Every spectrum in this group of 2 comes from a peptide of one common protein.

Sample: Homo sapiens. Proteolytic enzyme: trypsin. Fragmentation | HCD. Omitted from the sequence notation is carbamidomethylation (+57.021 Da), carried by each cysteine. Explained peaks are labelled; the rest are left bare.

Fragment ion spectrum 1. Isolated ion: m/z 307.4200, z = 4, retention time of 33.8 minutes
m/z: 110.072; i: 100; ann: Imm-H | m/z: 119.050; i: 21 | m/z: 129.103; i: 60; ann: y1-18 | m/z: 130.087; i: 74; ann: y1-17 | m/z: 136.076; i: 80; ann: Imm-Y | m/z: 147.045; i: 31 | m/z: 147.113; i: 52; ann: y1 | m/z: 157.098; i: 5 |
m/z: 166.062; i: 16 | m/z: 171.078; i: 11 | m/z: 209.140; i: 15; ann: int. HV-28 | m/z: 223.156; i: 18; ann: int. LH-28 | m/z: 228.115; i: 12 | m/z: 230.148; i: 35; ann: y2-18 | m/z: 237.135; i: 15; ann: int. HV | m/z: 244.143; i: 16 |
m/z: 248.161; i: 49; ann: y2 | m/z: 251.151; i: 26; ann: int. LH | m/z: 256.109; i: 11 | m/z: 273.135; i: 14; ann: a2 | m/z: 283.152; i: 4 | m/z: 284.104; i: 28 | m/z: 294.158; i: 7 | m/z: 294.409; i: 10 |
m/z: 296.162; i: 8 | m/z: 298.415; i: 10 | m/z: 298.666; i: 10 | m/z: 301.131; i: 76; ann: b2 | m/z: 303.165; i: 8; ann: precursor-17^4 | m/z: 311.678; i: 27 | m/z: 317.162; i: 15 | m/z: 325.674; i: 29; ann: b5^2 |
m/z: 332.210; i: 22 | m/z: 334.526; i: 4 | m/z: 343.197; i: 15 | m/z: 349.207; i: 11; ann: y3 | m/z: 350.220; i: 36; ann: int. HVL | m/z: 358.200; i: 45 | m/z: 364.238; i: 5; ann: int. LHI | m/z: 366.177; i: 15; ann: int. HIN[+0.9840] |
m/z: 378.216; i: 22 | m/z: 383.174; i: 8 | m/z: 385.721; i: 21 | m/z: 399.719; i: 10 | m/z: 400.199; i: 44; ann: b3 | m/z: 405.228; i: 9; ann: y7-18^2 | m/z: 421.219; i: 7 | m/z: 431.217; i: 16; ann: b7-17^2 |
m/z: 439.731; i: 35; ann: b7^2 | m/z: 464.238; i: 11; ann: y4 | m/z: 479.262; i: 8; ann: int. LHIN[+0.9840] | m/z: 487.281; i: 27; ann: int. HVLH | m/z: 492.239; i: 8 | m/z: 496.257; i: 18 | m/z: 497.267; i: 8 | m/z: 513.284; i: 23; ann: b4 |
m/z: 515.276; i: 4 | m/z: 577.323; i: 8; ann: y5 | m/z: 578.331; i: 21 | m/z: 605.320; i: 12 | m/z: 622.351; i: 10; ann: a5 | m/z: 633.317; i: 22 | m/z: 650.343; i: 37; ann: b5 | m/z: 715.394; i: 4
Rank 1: YHVLHIN[+0.9840]TTK
Confidence in the match: 0.99

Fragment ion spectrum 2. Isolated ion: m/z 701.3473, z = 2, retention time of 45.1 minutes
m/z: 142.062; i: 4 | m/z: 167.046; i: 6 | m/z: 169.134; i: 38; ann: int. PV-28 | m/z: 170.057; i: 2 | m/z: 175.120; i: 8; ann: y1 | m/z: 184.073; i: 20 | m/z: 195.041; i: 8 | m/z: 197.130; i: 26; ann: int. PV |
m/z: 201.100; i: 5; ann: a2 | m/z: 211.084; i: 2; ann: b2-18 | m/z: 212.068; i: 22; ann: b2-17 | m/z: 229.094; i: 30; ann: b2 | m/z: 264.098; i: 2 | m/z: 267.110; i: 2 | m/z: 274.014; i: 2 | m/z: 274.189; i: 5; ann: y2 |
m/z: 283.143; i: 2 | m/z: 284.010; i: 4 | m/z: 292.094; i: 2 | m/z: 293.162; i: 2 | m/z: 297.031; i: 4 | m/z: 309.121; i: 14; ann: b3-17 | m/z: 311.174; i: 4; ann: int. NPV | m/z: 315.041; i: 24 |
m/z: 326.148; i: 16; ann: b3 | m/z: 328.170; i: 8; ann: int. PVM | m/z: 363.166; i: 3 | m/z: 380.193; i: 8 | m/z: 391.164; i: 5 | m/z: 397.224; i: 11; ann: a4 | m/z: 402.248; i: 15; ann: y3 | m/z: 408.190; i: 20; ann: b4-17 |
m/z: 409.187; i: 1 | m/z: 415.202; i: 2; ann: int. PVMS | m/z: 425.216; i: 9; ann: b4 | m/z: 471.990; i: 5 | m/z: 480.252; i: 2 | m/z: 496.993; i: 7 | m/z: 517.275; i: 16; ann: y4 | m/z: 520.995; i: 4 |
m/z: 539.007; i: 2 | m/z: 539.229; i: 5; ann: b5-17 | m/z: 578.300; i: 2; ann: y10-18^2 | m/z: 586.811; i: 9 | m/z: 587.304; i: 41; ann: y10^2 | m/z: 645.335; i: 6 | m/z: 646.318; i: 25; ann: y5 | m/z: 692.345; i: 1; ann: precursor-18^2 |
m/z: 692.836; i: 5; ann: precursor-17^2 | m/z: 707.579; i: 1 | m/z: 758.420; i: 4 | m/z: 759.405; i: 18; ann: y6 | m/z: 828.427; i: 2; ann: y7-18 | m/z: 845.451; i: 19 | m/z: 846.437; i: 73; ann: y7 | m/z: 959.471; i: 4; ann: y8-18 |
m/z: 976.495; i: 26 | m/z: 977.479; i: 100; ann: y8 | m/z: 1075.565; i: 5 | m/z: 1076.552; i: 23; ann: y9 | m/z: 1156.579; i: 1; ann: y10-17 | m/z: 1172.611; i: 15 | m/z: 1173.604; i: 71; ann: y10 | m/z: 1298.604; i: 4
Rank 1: NNPVMSLQ[+0.9840]DQVR
Confidence in the match: 0.99

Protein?
Heparan sulfate 2-O-sulfotransferase 1 (HS2ST1, Q7LGA3).

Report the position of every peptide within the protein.
YHVLHINTTK (102-111), NNPVMSLQDQVR (112-123).

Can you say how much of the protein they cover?
They cover 22 of 356 residues (6%).